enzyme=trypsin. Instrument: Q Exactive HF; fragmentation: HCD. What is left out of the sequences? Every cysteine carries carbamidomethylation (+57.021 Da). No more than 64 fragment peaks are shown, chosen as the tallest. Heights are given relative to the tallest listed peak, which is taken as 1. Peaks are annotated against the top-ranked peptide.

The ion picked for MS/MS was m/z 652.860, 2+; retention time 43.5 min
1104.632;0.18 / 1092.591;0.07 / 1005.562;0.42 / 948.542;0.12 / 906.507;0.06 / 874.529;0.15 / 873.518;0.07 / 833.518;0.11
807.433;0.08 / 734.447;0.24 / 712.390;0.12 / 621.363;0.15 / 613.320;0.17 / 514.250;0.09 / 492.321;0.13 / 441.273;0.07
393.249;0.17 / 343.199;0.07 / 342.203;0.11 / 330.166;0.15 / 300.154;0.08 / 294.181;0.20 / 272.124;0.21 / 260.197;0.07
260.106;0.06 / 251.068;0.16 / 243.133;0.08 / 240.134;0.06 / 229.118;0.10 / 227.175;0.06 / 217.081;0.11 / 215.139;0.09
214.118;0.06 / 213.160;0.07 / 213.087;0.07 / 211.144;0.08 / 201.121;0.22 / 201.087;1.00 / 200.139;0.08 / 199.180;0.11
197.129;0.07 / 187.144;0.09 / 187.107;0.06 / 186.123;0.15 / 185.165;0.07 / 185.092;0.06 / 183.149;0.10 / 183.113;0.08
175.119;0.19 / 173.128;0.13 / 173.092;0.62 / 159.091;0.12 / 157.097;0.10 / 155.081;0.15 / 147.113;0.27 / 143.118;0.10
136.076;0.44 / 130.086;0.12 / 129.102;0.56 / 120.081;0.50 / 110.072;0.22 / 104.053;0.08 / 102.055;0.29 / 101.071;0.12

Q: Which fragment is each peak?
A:
- 147.113: y1
- 294.181: y2
- 393.249: y3
- 492.321: y4
- 621.363: y5
- 734.447: y6
- 833.518: y7
- 948.542: y8
- 1005.562: y9
- 1104.632: y10
- 201.087: b2
- 300.154: b3
- 129.102: y1-H2O
- 130.086: y1-NH3
- 173.092: a2
- 157.097: internal VG
- 185.165: internal VI-CO
- 213.160: internal VI
- 215.139: internal IE-CO
- 229.118: internal EV
- 243.133: internal IE
- 272.124: internal VGD
- 342.203: internal VIE
- 441.273: internal VIEV
- 102.055: imm. E
- 120.081: imm. F

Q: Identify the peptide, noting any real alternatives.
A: AEVGDVIEVVFK, secure